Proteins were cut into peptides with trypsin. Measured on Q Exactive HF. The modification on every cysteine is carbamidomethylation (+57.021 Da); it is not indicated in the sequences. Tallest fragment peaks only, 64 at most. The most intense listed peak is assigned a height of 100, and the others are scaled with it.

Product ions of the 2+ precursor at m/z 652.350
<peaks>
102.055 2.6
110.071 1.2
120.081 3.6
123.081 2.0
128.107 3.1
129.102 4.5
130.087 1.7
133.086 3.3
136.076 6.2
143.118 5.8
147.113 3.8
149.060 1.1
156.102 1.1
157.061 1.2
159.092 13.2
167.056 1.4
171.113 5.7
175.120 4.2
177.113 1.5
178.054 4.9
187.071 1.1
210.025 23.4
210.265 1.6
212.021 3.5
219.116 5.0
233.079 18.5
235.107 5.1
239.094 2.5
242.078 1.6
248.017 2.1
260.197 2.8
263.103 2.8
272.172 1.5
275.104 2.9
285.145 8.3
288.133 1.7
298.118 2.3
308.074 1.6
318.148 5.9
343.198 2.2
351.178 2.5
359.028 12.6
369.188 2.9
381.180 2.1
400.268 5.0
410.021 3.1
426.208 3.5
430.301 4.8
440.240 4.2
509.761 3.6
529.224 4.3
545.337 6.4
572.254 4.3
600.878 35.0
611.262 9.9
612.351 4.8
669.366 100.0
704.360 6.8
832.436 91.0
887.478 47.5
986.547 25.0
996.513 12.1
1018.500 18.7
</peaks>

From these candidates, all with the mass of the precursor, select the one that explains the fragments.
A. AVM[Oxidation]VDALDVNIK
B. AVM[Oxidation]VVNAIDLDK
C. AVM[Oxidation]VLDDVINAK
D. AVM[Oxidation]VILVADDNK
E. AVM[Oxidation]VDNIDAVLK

Option E: AVM[Oxidation]VDNIDAVLK.

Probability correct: 99%
Fragment assignments: y8 (887.478), y9 (986.547), y5 (545.337), b3 (318.148), a2 (143.118), b2 (171.113), y4 (430.301), y1-H2O (129.102), y1 (147.113), y2 (260.197), y1-NH3 (130.087)